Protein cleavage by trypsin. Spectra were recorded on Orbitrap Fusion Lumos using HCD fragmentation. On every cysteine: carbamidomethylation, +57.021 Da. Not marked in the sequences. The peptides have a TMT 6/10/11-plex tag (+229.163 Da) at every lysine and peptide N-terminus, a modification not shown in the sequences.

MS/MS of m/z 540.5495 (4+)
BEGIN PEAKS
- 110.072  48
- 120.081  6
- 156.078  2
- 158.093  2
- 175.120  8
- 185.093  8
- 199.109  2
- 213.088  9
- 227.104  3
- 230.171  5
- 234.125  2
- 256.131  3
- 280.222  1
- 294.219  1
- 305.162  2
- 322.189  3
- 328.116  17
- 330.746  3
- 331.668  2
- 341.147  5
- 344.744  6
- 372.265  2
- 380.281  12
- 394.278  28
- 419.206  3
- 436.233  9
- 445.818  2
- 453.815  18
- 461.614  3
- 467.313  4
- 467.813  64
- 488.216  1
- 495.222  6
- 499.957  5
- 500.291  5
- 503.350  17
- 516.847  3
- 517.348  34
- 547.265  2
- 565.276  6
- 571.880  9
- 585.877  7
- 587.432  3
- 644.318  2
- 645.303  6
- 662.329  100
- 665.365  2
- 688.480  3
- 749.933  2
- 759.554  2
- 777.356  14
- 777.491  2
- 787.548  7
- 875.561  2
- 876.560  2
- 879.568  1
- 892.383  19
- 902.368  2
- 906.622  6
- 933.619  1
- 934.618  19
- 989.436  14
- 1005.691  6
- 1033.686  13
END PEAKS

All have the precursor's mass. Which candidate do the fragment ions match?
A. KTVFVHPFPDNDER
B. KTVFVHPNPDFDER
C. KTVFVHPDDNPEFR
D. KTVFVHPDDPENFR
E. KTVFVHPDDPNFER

(D)
Matching b and y ions: 15 for A, 16 for B, 21 for C, 23 for D and 21 for E.

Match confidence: 0.99
Labelled peaks: 110.072 = immonium H; 120.081 = immonium F; 158.093 = y1-17; 175.120 = y1; 185.093 = internal PD-28; 199.109 = internal PE-28; 213.088 = internal PD; 227.104 = internal PE; 230.171 = cleaved tag; 294.219 = b1^2; 305.162 = y2-17; 322.189 = y2; 328.116 = internal PDD; 331.668 = y5^2; 341.147 = internal PEN; 344.744 = b2^2; 394.278 = b3^2; 419.206 = y3-17; 436.233 = y3; 461.614 = b8^3; 467.813 = b4^2; 488.216 = internal PENF; 495.222 = y8^2; 499.957 = b9^3; 500.291 = b9^3 iso1; 517.348 = b5^2; 547.265 = y4-18; 565.276 = y4; 585.877 = b6^2; 587.432 = b1; 644.318 = y5-18; 645.303 = y5-17; 662.329 = y5; 688.480 = b2; 759.554 = a3; 777.356 = y6; 787.548 = b3; 892.383 = y7; 906.622 = a4; 934.618 = b4; 989.436 = y8; 1005.691 = a5; 1033.686 = b5